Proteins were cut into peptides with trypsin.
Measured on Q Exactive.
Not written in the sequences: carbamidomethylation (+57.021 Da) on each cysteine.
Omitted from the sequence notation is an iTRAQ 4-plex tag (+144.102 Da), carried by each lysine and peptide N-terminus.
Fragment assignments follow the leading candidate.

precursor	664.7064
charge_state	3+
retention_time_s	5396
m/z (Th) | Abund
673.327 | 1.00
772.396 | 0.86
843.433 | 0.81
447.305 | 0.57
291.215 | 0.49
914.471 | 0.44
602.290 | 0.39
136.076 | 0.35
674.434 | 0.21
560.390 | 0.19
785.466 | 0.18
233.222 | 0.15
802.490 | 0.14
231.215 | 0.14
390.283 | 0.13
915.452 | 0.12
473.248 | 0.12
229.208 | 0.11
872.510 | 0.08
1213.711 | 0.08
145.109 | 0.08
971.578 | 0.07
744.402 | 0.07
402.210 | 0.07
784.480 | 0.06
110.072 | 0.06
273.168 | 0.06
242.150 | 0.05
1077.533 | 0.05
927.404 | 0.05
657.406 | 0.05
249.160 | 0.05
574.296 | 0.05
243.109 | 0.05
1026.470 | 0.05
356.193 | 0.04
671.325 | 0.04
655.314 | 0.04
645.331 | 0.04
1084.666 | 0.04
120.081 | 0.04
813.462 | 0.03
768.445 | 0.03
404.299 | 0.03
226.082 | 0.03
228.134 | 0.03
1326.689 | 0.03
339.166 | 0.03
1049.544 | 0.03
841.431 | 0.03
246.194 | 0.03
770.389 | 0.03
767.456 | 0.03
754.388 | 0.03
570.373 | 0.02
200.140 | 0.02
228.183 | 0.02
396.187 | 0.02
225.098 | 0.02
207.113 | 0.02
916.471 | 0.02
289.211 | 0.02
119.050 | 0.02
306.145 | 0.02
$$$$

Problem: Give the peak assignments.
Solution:
y1	291.215
y2	390.283
y3	447.305
y4	560.390
y5	674.434
y6	802.490
b1	273.168
b2	402.210
b3	473.248
b4	602.290
b5	673.327
b6	772.396
b7	843.433
b8	914.471
b9	1077.533
y5-NH3	657.406
y6-NH3	785.466
b5-H2O	655.314
b6-H2O	754.388
a4	574.296
a5	645.331
a6	744.402
a9	1049.544
int(NI-CO)	200.140
int(NI)	228.134
int(LQ)	242.150
int(QN)	243.109
int(AAY)	306.145
int(LQN)	356.193
Y immonium	136.076
tag ion	145.109

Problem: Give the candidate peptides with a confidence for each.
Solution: QEAEAVAAYLQNIGVK
Conf.: 99%